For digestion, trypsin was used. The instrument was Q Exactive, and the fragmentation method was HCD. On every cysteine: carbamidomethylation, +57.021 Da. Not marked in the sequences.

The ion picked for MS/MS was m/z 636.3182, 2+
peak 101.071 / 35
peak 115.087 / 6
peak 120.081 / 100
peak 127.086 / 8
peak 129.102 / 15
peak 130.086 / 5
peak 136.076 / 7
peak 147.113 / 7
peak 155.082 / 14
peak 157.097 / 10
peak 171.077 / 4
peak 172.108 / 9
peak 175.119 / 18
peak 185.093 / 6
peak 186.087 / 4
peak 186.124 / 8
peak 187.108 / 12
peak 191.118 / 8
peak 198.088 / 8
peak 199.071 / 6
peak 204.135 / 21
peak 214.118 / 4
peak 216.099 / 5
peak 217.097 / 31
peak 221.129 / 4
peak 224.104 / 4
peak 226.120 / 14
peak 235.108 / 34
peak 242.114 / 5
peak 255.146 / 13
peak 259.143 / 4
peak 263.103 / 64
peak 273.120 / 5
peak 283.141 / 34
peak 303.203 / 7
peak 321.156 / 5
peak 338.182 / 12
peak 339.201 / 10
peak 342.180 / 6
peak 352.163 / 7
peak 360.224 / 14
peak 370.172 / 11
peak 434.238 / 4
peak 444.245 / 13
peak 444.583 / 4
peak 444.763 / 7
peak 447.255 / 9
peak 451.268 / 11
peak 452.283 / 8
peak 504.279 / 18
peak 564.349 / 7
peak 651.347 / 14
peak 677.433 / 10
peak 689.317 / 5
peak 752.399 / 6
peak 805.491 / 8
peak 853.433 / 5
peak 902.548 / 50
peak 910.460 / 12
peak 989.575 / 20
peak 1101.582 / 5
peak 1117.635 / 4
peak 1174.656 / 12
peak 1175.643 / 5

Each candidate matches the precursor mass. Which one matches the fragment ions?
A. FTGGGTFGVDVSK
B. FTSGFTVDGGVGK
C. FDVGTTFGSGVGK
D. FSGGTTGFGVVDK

C, peptide FDVGTTFGSGVGK.

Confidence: almost certain, 99%
Fragment matches: imm(F) 120.081, b2 263.103, a2 235.108, y2 204.135, y6 504.279, y1-H2O 129.102, y4 360.224, y7 651.347, y2-NH3 187.108, y10 910.460, y5 447.255, y2-H2O 186.124, y3 303.203, y1 147.113, y8 752.399, y9 853.433, y1-NH3 130.086, int. GVG 214.118